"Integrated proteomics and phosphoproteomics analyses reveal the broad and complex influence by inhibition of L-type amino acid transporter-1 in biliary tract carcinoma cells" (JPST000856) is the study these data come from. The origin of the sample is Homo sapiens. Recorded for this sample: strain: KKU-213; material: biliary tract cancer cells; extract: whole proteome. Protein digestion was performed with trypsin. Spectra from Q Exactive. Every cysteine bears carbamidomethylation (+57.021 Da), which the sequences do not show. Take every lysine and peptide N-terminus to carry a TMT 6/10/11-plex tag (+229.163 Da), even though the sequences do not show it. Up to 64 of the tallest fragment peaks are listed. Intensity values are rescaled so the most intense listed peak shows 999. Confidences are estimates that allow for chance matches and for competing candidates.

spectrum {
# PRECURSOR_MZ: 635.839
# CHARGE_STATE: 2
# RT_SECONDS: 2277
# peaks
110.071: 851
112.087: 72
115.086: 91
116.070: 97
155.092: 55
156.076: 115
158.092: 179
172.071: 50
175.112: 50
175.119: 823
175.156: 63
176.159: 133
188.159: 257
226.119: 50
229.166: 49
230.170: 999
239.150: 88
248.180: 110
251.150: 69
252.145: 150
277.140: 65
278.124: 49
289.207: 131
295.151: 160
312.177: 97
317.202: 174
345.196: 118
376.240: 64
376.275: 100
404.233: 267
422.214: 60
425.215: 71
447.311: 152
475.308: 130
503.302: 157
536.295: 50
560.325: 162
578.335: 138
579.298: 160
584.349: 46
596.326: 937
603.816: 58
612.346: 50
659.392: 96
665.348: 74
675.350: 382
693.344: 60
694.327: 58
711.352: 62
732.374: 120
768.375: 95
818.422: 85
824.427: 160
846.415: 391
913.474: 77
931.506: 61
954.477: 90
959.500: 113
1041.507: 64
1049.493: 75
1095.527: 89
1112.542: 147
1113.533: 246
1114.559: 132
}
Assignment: SSVGN(+0.98)GNLHR
ID confidence: high, 99%
Other contenders: none
Modified residues: deamidation on N5; Elemental formula: C49[13C]4H88N17[15N]O18; Theoretical neutral mass: 1269.6629 Da; Matched intensity: 67%; Bonds covered: 9 of 9; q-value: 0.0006; From protein: Plakophilin-2 (PKP2, Q99959); Location: 70-79; Organism: Homo sapiens
Peak labels:
- 175.119: y1
- 312.177: y2
- 596.326: y5
- 711.352: y6
- 768.375: y7
- 954.477: y9
- 317.202: b1
- 404.233: b2
- 503.302: b3
- 560.325: b4
- 675.350: b5
- 732.374: b6
- 846.415: b7
- 959.500: b8
- 158.092: y1-NH3
- 295.151: y2-NH3
- 579.298: y5-NH3
- 694.327: y6-NH3
- 289.207: a1
- 376.240: a2
- 475.308: a3
- 818.422: a7
- 931.506: a8
- 172.071: GN internal
- 251.150: LH internal
- 422.214: GNLH internal
- 110.071: imm H
- 112.087: imm R-NH3
- 230.170: cleaved tag